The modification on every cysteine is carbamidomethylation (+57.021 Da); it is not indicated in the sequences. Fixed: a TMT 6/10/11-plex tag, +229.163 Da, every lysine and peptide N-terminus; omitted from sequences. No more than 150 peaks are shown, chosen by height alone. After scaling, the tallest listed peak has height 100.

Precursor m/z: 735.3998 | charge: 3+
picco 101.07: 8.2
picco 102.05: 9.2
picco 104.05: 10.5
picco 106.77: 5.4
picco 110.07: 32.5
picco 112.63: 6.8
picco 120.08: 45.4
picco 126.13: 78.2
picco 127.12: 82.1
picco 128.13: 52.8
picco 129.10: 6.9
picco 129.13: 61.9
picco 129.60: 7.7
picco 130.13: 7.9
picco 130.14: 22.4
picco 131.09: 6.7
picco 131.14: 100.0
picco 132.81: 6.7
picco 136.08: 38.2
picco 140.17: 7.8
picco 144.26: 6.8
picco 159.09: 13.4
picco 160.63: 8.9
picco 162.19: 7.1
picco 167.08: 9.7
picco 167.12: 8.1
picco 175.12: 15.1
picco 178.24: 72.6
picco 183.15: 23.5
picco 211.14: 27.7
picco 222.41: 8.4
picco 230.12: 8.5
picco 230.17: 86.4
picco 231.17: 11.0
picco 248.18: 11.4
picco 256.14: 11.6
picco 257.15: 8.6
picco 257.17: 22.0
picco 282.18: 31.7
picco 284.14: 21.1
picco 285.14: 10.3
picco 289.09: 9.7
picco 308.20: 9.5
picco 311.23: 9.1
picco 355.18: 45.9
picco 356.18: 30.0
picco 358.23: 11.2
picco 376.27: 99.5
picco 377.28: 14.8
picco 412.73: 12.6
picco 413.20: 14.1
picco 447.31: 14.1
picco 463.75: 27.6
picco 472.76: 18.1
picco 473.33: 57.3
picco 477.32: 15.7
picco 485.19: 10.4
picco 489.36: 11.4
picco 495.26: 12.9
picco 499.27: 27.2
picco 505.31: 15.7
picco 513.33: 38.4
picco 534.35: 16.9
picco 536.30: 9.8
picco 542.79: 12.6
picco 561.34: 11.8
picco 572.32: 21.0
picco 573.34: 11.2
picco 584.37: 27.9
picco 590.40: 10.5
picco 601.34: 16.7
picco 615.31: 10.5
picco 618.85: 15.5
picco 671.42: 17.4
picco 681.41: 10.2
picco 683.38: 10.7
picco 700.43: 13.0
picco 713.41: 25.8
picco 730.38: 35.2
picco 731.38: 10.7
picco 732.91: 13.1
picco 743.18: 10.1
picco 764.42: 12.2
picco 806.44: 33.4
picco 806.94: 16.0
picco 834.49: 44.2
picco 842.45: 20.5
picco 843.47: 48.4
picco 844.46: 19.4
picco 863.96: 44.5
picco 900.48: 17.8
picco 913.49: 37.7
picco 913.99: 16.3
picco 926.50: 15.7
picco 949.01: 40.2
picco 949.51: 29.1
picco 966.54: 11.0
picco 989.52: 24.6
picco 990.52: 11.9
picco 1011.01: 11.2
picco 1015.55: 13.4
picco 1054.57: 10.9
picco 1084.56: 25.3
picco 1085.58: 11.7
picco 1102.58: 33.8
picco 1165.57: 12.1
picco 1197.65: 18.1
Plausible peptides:
1. ELEELTASLFEEAHK [confident]
Elemental formula: C93[13C]8H160N20[15N]2O32; Share of listed intensity explained: 47%; Backbone bonds with an ion: 11 of 14; Residues the ladder does not order: E1-E3, T6-A7
Peak labels:
  102.05 immonium E
  110.07 immonium H
  120.08 immonium F
  126.13 tag reporter
  127.12 tag reporter
  128.13 tag reporter
  129.13 tag reporter
  130.13 tag reporter
  130.14 tag reporter
  131.14 tag reporter
  230.17 tag ion
  231.17 tag ion isotope
  257.17 y2++
  376.27 y1
  377.28 y1 isotope
  412.73 y5-H2O++
  495.26 y6++
  513.33 y2
  584.37 y3
  601.34 b3
  713.41 y4
  730.38 b4
  731.38 b4 isotope
  842.45 y5
  843.47 b5
  926.50 b6-H2O
  989.52 y6
  990.52 y6 isotope
  1015.55 b7
  1084.56 b8-H2O
  1085.58 b8-H2O isotope
  1102.58 b8
  1197.65 b9-H2O

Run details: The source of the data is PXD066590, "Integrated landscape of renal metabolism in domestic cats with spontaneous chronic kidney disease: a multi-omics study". Taxon: Felis catus. Sample conditions: material: kidney cortex. The peptides come from proteins digested with trypsin. The peptides were measured on Orbitrap Fusion Lumos.